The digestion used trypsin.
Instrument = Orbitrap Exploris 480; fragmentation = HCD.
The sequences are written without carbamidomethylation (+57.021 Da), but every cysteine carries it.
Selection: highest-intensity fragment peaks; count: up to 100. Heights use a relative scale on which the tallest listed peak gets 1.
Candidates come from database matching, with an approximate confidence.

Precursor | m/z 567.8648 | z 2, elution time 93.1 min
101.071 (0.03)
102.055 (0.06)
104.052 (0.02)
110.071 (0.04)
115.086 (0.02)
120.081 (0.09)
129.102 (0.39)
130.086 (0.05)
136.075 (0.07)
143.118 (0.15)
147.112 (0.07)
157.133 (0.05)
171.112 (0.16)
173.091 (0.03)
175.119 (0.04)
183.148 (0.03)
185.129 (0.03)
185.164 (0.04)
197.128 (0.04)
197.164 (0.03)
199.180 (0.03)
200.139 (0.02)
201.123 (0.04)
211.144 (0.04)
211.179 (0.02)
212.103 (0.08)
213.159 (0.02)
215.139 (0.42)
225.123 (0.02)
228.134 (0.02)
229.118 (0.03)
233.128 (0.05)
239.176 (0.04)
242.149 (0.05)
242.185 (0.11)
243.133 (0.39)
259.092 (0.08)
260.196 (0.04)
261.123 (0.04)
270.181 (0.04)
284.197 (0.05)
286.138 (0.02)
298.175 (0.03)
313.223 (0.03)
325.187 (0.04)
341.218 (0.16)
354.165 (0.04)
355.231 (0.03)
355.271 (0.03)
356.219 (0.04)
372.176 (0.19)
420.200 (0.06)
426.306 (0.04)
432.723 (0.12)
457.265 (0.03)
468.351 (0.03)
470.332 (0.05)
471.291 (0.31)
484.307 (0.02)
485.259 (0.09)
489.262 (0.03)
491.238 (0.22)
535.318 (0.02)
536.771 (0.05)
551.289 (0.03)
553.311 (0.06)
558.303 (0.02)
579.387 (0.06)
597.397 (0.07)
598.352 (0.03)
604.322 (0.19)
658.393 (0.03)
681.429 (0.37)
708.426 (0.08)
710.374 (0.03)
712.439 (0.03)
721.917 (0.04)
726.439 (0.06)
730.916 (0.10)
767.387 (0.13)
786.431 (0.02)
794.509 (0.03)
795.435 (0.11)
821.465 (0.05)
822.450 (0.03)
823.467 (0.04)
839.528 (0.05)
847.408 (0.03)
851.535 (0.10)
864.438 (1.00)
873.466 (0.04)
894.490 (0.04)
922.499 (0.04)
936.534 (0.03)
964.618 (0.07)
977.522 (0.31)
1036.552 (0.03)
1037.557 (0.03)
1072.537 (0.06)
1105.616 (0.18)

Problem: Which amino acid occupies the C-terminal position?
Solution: K, lysine.

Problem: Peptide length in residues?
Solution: It has 11 residues.

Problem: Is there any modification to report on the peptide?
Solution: Negative.

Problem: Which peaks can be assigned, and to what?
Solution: y1 +K 147.112 | y2 +I 260.196 | y4 +PN 471.291 | y6 +PI 681.429 | y7 +L 794.509 | y8 +G 851.535 | y9 +L 964.618 | b2 +AV 171.112 | b3 +L 284.197 | b4 +G 341.218 | y1-H2O 129.102 | y1-NH3 130.086 | y2-H2O 242.185 | a2 143.118 | a4 313.223

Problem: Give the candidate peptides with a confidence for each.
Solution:
- AVLGLPIPNIK 99%
Apparently also in the isolation window: IEELIKLPYLANMR, charge 3, m/z 568.32; its peaks: y1 175.119 | b2 243.133 | b3 372.176 | y3 420.200 | b4 485.259 | y4 491.238 | y5 604.322 | b6 726.439 | y6 767.387 | b7 839.528 | y7 864.438 | y8 977.522 | y9 1105.616